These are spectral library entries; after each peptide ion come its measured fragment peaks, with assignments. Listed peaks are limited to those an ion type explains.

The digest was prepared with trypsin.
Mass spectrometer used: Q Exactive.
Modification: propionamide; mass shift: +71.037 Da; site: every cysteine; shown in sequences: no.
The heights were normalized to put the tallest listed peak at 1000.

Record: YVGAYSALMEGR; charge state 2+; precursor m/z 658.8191
129.102 : 27 internal VG-CO
136.076 : 1000 Imm-Y
157.097 : 26 internal VG
157.133 : 30 internal AL-CO
158.093 : 28 y1-NH3
175.119 : 106 y1
185.129 : 75 internal AL
228.135 : 48 internal VGA
232.141 : 127 y2
235.144 : 791 a2
263.139 : 171 b2
292.130 : 42 internal GAY
320.161 : 210 b3
363.204 : 55 a4
391.196 : 37 b4
475.198 : 23 y4-NH3
492.225 : 83 y4
605.308 : 106 y5
676.346 : 124 y6
763.378 : 324 y7
926.441 : 308 y8
997.478 : 81 y9
1036.493 : 25 y10-H2O
1037.479 : 24 y10-NH3
1054.500 : 923 y10
1153.571 : 54 y11
Match confidence: 99%

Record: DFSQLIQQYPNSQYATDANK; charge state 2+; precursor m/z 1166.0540
101.071 : 95 Imm-Q
120.081 : 79 Imm-F
129.103 : 96 y1-H2O
136.076 : 73 Imm-Y
147.113 : 52 y1
212.103 : 56 internal PN
216.098 : 251 internal SQ
235.108 : 302 a2
242.150 : 103 internal QL
257.125 : 94 internal QQ
261.156 : 125 y2
263.103 : 396 b2
329.182 : 143 internal SQL
332.126 : 94 b3-H2O
332.195 : 121 y3
350.135 : 108 b3
355.236 : 70 internal QLI
363.168 : 74 internal FSQ
420.185 : 57 internal QQY
427.194 : 109 internal PNSQ
447.221 : 142 y4
460.183 : 289 b4-H2O
478.193 : 273 b4
548.268 : 209 y5
563.283 : 146 a5
573.268 : 118 b5-H2O
574.254 : 148 b5-NH3
590.256 : 101 internal PNSQY
591.278 : 635 b5
619.306 : 296 y6
661.293 : 59 internal PNSQYA
676.369 : 48 a6
686.354 : 77 b6-H2O
704.364 : 174 b6
782.369 : 250 y7
910.434 : 58 y8
960.477 : 57 b8
997.462 : 120 y9
1111.501 : 69 y10
1123.546 : 71 b9
1191.536 : 151 y11-NH3
1208.556 : 1000 y11
1354.599 : 60 y12-NH3
1371.622 : 438 y12
1482.656 : 154 y13-NH3
1610.720 : 233 y14-NH3
1627.745 : 123 y14
1740.817 : 91 y15
Match confidence: 99%

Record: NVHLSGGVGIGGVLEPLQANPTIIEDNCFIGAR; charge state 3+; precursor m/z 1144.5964
101.072 : 94 Imm-Q
110.072 : 117 Imm-H
120.081 : 75 Imm-F
171.113 : 87 internal GI
175.120 : 212 y1
181.097 : 146 internal PT-H2O
183.150 : 240 internal PL-CO
199.108 : 123 internal PT
200.103 : 96 internal QA
211.144 : 171 internal PL
212.103 : 71 internal NP
242.150 : 86 internal LQ
243.134 : 139 internal LE
294.181 : 129 internal PTI-H2O
303.178 : 379 y3
312.192 : 110 internal PTI
314.145 : 119 internal QAN
339.204 : 605 internal PLQ
351.177 : 240 b3
410.242 : 241 internal PLQA
416.261 : 130 y4
464.263 : 204 b4
524.284 : 332 internal PLQAN
551.295 : 158 b5
563.335 : 112 y5
574.318 : 99 b13^2+
608.321 : 108 b6
630.853 : 71 b14^2+
665.335 : 124 b7
736.410 : 83 a8
737.388 : 109 y6
760.389 : 170 y13^2+
764.407 : 349 b8
821.429 : 285 b9
851.422 : 375 y7
899.994 : 83 b19^2+
934.510 : 429 b10
966.446 : 312 y8
991.532 : 132 b11
1048.553 : 311 b12
1095.491 : 596 y9
1119.635 : 78 a13
1147.624 : 448 b13
1208.577 : 855 y10
1260.706 : 241 b14
1321.662 : 226 y11
1389.751 : 821 b15
1422.703 : 165 y12
1501.758 : 113 y13-H2O
1502.729 : 101 y13-NH3
1519.762 : 1000 y13
1599.881 : 88 b17
1633.802 : 267 y14
1704.846 : 181 y15
1913.046 : 77 b20
Match confidence: 99%